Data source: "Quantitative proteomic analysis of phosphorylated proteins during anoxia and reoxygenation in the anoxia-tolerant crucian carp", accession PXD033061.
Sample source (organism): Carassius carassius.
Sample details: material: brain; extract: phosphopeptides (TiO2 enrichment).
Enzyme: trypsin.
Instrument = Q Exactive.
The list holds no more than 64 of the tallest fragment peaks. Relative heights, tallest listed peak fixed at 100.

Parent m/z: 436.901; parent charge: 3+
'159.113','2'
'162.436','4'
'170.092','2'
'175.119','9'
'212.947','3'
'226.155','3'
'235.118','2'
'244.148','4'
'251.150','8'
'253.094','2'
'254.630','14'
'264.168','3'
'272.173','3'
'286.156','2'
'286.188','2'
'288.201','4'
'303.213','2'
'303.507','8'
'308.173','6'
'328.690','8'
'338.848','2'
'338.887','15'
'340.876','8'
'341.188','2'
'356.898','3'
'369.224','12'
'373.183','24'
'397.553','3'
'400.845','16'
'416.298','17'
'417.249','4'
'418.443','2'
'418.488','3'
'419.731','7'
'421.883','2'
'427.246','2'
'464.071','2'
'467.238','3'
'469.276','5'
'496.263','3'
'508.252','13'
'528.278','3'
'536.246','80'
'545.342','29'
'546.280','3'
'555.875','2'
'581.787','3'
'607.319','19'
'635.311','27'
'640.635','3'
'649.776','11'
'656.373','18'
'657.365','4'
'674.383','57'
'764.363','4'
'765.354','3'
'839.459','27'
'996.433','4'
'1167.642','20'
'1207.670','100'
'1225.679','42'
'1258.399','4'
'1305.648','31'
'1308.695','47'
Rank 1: TRDYVEEIRK [0.99]
Modifications: none
Monoisotopic mass: 1307.6834 Da
Bonds covered: 7 of 9
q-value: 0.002
Order not shown by the fragments: T1-D3
Marked peaks:
'159.113','2' = unknown
'162.436','4' = unknown
'170.092','2' = unknown
'175.119','9' = unknown
'212.947','3' = unknown
'226.155','3' = unknown
'235.118','2' = unknown
'244.148','4' = unknown
'251.150','8' = unknown
'253.094','2' = unknown
'254.630','14' = unknown
'264.168','3' = y4-H2O++
'272.173','3' = unknown
'286.156','2' = unknown
'286.188','2' = y2-NH3
'288.201','4' = unknown
'303.213','2' = y2
'303.507','8' = unknown
'308.173','6' = unknown
'328.690','8' = y5-H2O++
'338.848','2' = unknown
'338.887','15' = unknown
'340.876','8' = unknown
'341.188','2' = unknown
'356.898','3' = unknown
'369.224','12' = unknown
'373.183','24' = b3
'397.553','3' = unknown
'400.845','16' = unknown
'416.298','17' = y3
'417.249','4' = unknown
'418.443','2' = unknown
'418.488','3' = unknown
'419.731','7' = unknown
'421.883','2' = unknown
'427.246','2' = unknown
'464.071','2' = unknown
'467.238','3' = unknown
'469.276','5' = unknown
'496.263','3' = unknown
'508.252','13' = a4
'528.278','3' = int EEIR
'536.246','80' = b4
'545.342','29' = y4
'546.280','3' = unknown
'555.875','2' = unknown
'581.787','3' = b9++
'607.319','19' = a5
'635.311','27' = b5
'640.635','3' = unknown
'649.776','11' = unknown
'656.373','18' = y5-H2O
'657.365','4' = y5-NH3
'674.383','57' = y5
'764.363','4' = b6
'765.354','3' = unknown
'839.459','27' = unknown
'996.433','4' = unknown
'1167.642','20' = unknown
'1207.670','100' = unknown
'1225.679','42' = unknown
'1258.399','4' = unknown
'1305.648','31' = unknown
'1308.695','47' = precursor